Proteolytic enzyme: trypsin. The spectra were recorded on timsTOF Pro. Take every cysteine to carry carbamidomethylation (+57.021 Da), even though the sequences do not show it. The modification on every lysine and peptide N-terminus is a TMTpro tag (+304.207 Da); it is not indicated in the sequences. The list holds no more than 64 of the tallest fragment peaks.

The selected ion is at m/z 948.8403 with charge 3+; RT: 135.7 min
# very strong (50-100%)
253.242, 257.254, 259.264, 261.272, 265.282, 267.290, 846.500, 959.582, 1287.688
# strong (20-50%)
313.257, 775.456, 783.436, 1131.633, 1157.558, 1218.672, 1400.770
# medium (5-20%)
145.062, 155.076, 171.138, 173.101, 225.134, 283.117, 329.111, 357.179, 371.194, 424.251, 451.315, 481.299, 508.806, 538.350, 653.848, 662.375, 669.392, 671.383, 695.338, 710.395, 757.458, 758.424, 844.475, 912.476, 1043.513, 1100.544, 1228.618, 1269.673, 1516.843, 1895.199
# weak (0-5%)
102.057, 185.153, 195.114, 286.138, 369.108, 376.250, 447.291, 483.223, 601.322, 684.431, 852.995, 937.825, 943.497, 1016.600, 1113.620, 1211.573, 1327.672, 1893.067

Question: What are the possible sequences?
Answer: AAQSIAIGDSSIVVAGGMENMSK
Confidence: confident

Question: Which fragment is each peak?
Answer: 286.14 is internal IGD | 357.18 is internal AIGD | 376.25 is b1+ | 447.29 is b2+ | 451.32 is y1+ | 538.35 is y2+ | 662.38 is b4+ | 669.39 is y3+ | 757.46 is b5-H2O+ | 758.42 is b5-NH3+ | 775.46 is b5+ | 783.44 is y4+ | 846.50 is b6+ | 912.48 is y5+ | 959.58 is b7+ | 1016.60 is b8+ | 1043.51 is y6+ | 1100.54 is y7+ | 1113.62 is b9-H2O+ | 1131.63 is b9+ | 1157.56 is y8+ | 1211.57 is y9-NH3+ | 1218.67 is b10+ | 1228.62 is y9+ | 1287.69 is b11-H2O+ | 1327.67 is y10+ | 1400.77 is b12-H2O+